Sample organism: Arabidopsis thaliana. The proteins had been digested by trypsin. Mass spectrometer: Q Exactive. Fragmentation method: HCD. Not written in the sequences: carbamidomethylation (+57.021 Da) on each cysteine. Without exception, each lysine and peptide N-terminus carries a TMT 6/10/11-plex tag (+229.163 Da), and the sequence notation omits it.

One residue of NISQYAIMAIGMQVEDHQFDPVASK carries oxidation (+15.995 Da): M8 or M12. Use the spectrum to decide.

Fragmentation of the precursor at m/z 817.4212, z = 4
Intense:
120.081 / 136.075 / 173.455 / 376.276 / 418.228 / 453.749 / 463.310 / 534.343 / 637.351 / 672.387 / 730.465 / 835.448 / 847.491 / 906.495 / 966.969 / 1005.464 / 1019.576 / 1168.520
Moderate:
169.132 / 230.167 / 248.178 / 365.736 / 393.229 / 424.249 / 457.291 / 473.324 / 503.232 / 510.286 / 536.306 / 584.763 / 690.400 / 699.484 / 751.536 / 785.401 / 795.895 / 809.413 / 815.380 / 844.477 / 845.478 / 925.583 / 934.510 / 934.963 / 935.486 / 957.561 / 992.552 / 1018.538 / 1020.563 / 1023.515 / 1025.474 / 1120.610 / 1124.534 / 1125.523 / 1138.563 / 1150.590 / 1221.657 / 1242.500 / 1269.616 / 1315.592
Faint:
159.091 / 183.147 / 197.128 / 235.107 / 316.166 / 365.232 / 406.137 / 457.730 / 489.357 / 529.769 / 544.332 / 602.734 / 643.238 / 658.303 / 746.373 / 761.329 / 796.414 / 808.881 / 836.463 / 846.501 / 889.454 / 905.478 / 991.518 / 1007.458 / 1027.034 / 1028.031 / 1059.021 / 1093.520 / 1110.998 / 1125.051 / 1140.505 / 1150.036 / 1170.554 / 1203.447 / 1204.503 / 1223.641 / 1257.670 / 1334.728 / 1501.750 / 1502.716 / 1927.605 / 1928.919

It sits on M12: NISQYAIMAIGM(+15.99)QVEDHQFDPVASK. Modification at M12 explains y15(2+) at 966.969, y16(2+) at 1023.515 and b9 at 1221.657; modification at M8 does not.

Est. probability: 0.99
Explained peaks:
906.50,b6
730.47,y5
136.08,immonium Y
534.34,y3
672.39,b4
1019.58,b7
463.31,y2
966.97,y15(2+)
376.28,y1
120.08,immonium F
835.45,b5
934.96,y15-CH4SO(2+)
992.55,y7
1120.61,y8
845.48,y6
1221.66,b9
365.74,y5(2+)
169.13,internal PV-CO
1023.52,y16(2+)
457.29,b2
1124.53,y18(2+)
1059.02,y17(2+)
544.33,b3
197.13,internal PV
1334.73,b10
889.45,b6-NH3
1501.75,y11
1257.67,y9
1027.03,y17-CH4SO(2+)
235.11,internal YA
316.17,internal AIM